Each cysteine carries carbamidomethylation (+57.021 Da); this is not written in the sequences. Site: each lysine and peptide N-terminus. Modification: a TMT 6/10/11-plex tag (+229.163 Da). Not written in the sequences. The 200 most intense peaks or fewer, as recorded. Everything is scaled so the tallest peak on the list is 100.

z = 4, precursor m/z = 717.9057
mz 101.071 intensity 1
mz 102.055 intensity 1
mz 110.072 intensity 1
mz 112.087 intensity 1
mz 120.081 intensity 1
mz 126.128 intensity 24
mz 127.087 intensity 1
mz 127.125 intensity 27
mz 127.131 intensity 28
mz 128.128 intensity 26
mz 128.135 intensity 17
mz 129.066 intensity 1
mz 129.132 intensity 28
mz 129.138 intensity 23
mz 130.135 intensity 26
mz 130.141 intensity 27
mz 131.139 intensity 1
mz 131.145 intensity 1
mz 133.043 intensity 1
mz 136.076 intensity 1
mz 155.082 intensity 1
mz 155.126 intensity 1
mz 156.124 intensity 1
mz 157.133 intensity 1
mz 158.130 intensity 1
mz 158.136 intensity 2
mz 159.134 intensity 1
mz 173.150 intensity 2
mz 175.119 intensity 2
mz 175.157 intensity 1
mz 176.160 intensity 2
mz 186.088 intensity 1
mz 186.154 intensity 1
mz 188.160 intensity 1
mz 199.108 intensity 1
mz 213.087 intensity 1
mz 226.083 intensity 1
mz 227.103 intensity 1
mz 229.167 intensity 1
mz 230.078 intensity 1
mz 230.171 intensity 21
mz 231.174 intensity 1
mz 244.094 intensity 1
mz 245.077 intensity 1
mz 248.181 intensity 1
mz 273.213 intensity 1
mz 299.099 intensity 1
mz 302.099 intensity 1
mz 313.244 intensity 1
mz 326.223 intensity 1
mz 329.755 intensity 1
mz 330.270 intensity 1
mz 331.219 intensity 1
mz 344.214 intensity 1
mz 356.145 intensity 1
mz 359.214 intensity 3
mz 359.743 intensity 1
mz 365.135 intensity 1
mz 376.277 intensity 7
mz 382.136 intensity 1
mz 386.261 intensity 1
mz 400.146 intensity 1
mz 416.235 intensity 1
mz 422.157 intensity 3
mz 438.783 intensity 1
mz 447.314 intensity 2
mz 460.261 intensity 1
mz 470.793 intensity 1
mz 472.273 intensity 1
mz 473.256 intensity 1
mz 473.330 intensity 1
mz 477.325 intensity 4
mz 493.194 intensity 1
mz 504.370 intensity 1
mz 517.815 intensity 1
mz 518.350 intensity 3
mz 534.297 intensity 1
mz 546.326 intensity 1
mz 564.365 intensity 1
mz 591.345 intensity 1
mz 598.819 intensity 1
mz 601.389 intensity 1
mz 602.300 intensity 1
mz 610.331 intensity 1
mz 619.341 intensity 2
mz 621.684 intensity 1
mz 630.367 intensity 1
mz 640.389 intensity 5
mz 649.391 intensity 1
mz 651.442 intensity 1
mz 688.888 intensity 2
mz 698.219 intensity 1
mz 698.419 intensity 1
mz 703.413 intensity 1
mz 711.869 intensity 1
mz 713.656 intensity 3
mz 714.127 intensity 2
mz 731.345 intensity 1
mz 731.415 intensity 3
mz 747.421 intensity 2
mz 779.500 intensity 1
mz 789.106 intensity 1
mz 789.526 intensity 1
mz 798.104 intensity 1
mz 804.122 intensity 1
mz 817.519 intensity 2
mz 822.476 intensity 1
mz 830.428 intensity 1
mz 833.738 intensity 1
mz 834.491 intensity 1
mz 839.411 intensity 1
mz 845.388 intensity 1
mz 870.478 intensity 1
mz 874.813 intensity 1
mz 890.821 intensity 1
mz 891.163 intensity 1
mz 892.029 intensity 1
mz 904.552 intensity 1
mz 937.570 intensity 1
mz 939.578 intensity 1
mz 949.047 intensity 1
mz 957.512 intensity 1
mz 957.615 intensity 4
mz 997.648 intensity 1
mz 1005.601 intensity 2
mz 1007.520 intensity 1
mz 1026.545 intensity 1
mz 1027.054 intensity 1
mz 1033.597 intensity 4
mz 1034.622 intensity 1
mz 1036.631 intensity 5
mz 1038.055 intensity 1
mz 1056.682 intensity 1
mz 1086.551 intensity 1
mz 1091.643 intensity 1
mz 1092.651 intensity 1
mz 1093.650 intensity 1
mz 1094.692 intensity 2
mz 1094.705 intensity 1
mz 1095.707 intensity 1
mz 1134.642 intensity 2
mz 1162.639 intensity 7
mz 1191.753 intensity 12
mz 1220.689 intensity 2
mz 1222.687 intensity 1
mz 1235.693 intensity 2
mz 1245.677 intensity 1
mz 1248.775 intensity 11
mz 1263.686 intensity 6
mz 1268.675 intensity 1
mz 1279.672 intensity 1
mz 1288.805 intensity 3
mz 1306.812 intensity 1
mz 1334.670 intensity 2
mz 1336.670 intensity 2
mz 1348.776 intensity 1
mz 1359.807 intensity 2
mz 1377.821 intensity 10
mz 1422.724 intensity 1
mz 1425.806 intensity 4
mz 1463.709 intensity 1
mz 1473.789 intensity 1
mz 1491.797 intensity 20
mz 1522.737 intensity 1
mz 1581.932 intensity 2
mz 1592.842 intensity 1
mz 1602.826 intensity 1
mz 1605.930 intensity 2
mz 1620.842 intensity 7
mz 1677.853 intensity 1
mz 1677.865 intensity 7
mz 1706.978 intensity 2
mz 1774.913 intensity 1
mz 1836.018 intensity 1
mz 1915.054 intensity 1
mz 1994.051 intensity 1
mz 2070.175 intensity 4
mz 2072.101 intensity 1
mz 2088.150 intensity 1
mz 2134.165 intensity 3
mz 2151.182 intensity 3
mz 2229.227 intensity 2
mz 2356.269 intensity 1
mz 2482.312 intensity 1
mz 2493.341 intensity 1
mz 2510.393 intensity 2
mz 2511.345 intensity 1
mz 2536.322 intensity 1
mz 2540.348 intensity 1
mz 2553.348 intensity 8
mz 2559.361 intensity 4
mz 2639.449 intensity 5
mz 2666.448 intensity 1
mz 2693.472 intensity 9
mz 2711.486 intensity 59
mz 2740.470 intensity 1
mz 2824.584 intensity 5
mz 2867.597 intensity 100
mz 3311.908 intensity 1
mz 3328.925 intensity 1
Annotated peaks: [(102.055, "Imm-E"), (126.128, "reporter ion"), (127.125, "reporter ion"), (127.131, "reporter ion"), (128.128, "reporter ion"), (128.135, "reporter ion"), (129.132, "reporter ion"), (129.138, "reporter ion"), (130.135, "reporter ion"), (130.141, "reporter ion"), (131.139, "reporter ion"), (131.145, "reporter ion"), (136.076, "Imm-Y"), (230.171, "intact tag"), (231.174, "intact tag+i"), (302.099, "internal DEG"), (331.219, "a1"), (359.214, "b1"), (376.277, "y1"), (460.261, "b2"), (477.325, "y2"), (640.389, "y3"), (688.888, "b8^2"), (713.656, "precursor-NH3^4"), (789.526, "a3"), (798.104, "b15^3"), (817.519, "b3"), (830.428, "b11-H2O^2"), (904.552, "b4"), (997.648, "y4"), (1005.601, "a5"), (1026.545, "y14^2"), (1027.054, "y14^2+i"), (1033.597, "b5"), (1094.692, "y5"), (1134.642, "a6"), (1162.639, "b6"), (1191.753, "y6"), (1235.693, "a7"), (1245.677, "b7-H2O"), (1248.775, "y7"), (1263.686, "b7"), (1359.807, "y8-H2O"), (1377.821, "y8"), (1473.789, "b9-H2O"), (1491.797, "b9"), (1592.842, "a10"), (1602.826, "b10-H2O"), (1605.930, "y10"), (1620.842, "b10"), (1677.853, "b11"), (1706.978, "y11"), (1774.913, "b12"), (1836.018, "y12"), (2229.227, "b14"), (2493.341, "b16"), (2510.393, "y16")]
Best hit: ETKSEETLDEGPPKYTK 0.99
Monoisotopic mass: 2867.5939 Da; Explained intensity: 54%; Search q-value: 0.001; Species: Homo sapiens

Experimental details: Organism(s): Homo sapiens. Sample details: strain: iPSC line with NKX2-1 GFP and SFTPC tdTomato reporters; material: iPSC-derived alveolar epithelial type 2 cells; genotype: doxycycline-inducible KRAS G12D in AAVS1; extract: whole proteome; tmt mix: doxycycline vs vehicle. Protease used: trypsin. These spectra were measured on Q Exactive HF-X. The peak lists were processed by MaxQuant, which moves fragments of known charge to their 1+ m/z.